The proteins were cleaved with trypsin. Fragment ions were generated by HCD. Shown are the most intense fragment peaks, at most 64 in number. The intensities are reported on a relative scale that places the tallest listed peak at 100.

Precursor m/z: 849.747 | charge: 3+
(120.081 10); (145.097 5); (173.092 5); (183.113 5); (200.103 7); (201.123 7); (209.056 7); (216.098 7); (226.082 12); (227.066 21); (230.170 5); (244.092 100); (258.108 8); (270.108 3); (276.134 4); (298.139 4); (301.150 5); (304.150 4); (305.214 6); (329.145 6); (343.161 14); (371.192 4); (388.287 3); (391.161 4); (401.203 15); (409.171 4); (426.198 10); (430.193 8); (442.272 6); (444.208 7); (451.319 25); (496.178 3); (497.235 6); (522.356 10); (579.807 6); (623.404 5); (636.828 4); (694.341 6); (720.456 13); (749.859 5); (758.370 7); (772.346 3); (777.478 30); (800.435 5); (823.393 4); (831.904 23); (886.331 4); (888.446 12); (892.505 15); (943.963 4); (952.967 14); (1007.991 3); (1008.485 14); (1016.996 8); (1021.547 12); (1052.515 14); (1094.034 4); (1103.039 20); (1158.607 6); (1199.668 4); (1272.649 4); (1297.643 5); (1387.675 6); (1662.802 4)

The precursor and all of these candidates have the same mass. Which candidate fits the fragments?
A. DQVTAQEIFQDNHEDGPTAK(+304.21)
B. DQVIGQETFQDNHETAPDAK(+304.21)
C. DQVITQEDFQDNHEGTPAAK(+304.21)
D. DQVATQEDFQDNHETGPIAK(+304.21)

It's A: DQVTAQEIFQDNHEDGPTAK(+304.21).

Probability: 0.99
What each peak is:
120.081 → Imm-F
145.097 → TA-CO internal
173.092 → TA internal
183.113 → VT-H2O internal
200.103 → AQ internal
201.123 → VT internal
216.098 → a2+
226.082 → b2-H2O+
227.066 → b2-NH3+
244.092 → b2+
258.108 → QE internal
270.108 → DGP internal
276.134 → FQ internal
301.150 → TAQ internal
305.214 → cleaved tag
329.145 → AQE internal
343.161 → b3+
371.192 → QEI internal
391.161 → FQD internal
426.198 → b4-H2O+
430.193 → TAQE internal
444.208 → b4+
451.319 → y1+
496.178 → DNHE internal
497.235 → b5-H2O+
522.356 → y2+
579.807 → y8++
623.404 → y3+
636.828 → y9++
694.341 → y10++
720.456 → y4+
749.859 → y11-NH3++
758.370 → y11++
772.346 → b7+
777.478 → y5+
823.393 → y12-NH3++
831.904 → y12++
888.446 → y13++
892.505 → y6+
943.963 → y14-H2O++
952.967 → y14++
1007.991 → y15-H2O++
1008.485 → y15-NH3++
1016.996 → y15++
1021.547 → y7+
1052.515 → y16++
1094.034 → y17-H2O++
1103.039 → y17++
1158.607 → y8+
1272.649 → y9+
1387.675 → y10+
1662.802 → y12+